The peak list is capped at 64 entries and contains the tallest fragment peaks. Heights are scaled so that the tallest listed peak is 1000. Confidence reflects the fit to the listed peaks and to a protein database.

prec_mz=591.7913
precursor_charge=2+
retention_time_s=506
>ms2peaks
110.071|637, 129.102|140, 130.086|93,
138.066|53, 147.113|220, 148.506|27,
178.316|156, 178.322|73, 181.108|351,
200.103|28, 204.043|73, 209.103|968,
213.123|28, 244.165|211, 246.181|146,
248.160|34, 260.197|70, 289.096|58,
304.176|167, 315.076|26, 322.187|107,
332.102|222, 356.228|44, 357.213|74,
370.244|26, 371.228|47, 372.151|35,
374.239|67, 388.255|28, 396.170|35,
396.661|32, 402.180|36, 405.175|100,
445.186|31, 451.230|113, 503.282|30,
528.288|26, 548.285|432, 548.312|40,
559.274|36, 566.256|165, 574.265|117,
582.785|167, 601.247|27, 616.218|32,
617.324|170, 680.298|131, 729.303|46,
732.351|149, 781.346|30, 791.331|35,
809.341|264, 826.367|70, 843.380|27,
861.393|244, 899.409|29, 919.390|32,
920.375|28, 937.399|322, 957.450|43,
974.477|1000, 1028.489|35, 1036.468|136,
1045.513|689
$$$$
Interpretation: HALEDNEQVK
Confidence: 99%
Elemental formula: C49H79N15O19
Mass error: +0.3 ppm
Matched intensity: 77%
Order not shown by the fragments: none
Annotation: y8 = 974.477, b2 = 209.103, y9 = 1045.513, imm. H = 110.071, a2 = 181.108, b8 = 937.399, b7 = 809.341, y7 = 861.393, y1 = 147.113, y5 = 617.324, precursor-18^2+ = 582.785, b3-18 = 304.176, b5 = 566.256, y6 = 732.351, y2 = 246.181, y1-18 = 129.102, b9 = 1036.468, b6 = 680.298, b4 = 451.230, b3 = 322.187, b7^2+ = 405.175, y1-17 = 130.086, y3-17 = 357.213, y3 = 374.239, y3-18 = 356.228, y8-17 = 957.450, b7-18 = 791.331, b7-18^2+ = 396.170, int(NEQ) = 372.151, y9-17 = 1028.489, b7-17^2+ = 396.661, b8-18 = 919.390, a7 = 781.346, y4 = 503.282, b8-17 = 920.375, y7-18 = 843.380

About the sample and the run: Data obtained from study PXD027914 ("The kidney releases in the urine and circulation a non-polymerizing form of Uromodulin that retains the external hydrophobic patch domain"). Sample conditions: organism: Homo sapiens; method: Orbitrap Fusion Lumos, trypsin digest, EThcD. Proteins were subjected to digestion with trypsin. Fragmentation by HCD.